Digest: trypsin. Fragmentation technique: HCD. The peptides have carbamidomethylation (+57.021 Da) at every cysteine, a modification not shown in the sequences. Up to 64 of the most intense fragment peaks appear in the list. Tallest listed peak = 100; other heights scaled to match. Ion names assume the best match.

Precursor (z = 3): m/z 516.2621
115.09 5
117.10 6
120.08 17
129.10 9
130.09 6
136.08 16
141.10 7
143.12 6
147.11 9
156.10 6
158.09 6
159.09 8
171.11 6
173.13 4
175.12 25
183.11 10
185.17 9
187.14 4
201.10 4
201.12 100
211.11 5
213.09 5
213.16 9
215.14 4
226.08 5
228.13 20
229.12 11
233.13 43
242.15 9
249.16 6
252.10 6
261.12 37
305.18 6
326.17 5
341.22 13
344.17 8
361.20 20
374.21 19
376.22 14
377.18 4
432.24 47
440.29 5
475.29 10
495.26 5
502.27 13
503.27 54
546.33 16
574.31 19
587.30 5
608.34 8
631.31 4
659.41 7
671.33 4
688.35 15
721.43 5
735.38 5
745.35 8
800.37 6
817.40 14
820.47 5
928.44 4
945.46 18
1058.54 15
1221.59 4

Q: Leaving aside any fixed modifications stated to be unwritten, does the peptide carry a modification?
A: No modification to report.

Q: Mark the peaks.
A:
- y1, 175.12
- y2, 361.20
- y3, 432.24
- y4, 503.27
- y5, 574.31
- y6, 688.35
- y7, 817.40
- y8, 945.46
- y9, 1058.54
- y10, 1221.59
- b2, 229.12
- b3, 326.17
- y1-NH3, 158.09
- y2-NH3, 344.17
- y6-NH3, 671.33
- y7-NH3, 800.37
- b2-H2O, 211.11
- a2, 201.12
- int PY-CO, 233.13
- int LQ, 242.15
- int PY, 261.12
- int LPY, 374.21
- int PYLQ, 502.27
- int PYLQE, 631.31
- int PYLQEN, 745.35
- Y immonium, 136.08
- W immonium, 159.09

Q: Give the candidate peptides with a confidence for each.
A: DLPYLQENAAAWR
Probability: 99%
Likely co-fragmented peptide: VQLVIETTLAVAGTK [z=3] - y1 147.11, b2 228.13, y3 305.18, b3 341.22, y4 376.22, b4 440.29, y5 475.29, y6 546.33, y7 659.41